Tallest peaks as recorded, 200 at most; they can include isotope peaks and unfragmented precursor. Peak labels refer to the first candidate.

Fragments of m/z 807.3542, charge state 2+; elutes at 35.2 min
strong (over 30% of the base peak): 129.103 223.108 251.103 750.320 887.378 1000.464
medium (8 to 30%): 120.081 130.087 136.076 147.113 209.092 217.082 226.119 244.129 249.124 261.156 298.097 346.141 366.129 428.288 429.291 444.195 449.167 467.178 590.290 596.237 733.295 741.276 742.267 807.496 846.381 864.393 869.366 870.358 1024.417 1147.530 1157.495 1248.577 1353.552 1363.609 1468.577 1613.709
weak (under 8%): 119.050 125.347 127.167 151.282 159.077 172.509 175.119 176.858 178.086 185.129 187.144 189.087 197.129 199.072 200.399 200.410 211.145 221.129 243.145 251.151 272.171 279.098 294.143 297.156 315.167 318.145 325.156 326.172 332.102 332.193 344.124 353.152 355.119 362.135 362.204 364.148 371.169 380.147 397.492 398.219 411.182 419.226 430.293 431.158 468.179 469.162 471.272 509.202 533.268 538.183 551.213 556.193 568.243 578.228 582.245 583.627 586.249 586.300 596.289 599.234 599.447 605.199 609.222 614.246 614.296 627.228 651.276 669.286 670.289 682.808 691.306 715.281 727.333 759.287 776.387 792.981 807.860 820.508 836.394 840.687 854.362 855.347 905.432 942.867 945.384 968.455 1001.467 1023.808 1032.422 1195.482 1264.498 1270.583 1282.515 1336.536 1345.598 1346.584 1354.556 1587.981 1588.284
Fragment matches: y1 147.113, y2 261.156, y3 332.193, y4 419.226, y5 533.268, y6 590.290, y7 750.320, y8 887.378, y8^2 444.195, y9 1000.464, y10 1147.530, y11 1248.577, y12 1363.609, b2 251.103, b3 366.129, b4 467.178, b5 614.246, b6 727.333, b7 864.393, b8 1024.417, b10 1195.482, b11 1282.515, b12 1353.552, y1-H2O 129.103, y1-NH3 130.087, y2-H2O 243.145, y2-NH3 244.129, y3-NH3 315.167, y7-NH3 733.295, y8-H2O 869.366, y8-NH3 870.358, y12-H2O 1345.598, y12-NH3 1346.584, b4-H2O 449.167, b5-H2O 596.237, b7-H2O 846.381, b11-H2O 1264.498, b12-NH3 1336.536, a2 223.108, a5 586.249, a7 836.394, prec 1613.709, internal SA 159.077, internal DT-CO 189.087, internal DT-H2O 199.072, internal DT 217.082, internal TF-CO 221.129, internal TF 249.124, internal LH 251.151, internal YD 279.098, internal HC(cam) 298.097, internal C(cam)GN 332.102, internal DTF-H2O 346.141, internal HC(cam)G 355.119, internal YDT-H2O 362.135, internal DTF 364.148, internal YDT 380.147, internal FLH 398.219, internal LHC(cam) 411.182, internal HC(cam)GN 469.162, F immonium 120.081, Y immonium 136.076, b4 isotope 468.179, y9 isotope 1001.467, b12 isotope 1354.556
Interpretation: SYDTFLHC(cam)GNSANK [0.99]
Precursor mass error: -0.1 ppm; Backbone bonds with an ion: 12 of 13; Protein match: DNA-directed RNA polymerase subunit beta (rpoB, A0A0B7GX19); Neutral mass: 1612.694 Da; Order not fixed by the main ion series: S1-Y2

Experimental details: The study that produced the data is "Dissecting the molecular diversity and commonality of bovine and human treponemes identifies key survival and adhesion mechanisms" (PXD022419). Digestion enzyme: trypsin. Instrument used: Q Exactive.